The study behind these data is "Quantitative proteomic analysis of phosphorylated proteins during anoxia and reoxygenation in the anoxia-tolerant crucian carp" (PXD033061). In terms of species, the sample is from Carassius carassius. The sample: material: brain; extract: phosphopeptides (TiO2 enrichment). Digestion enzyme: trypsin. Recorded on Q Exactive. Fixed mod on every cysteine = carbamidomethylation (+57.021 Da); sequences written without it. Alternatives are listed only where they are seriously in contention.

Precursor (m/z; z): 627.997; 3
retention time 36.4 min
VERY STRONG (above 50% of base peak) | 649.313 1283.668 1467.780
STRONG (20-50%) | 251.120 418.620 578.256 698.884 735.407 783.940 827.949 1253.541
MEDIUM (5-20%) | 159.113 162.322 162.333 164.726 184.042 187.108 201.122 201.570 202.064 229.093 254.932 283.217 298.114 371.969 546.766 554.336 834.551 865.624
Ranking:
1. NNSVALGTGGGEGTLGRPPK (confidence 0.90)
PTMs: none
Formula: C78H132N26O28
Calculated monoisotopic mass: 1880.9704 Da
Bond coverage: 6 of 19
Order not shown by the fragments: G7-L15, G16-K20
Fragment annotation:
159.11	int(SV-CO)
187.11	int(SV)
229.09	b(2)
298.11	b(3)-H2O
554.34	y(5)
698.88	y(15)++
783.94	y(17)++
1283.67	y(14)
1467.78	y(16)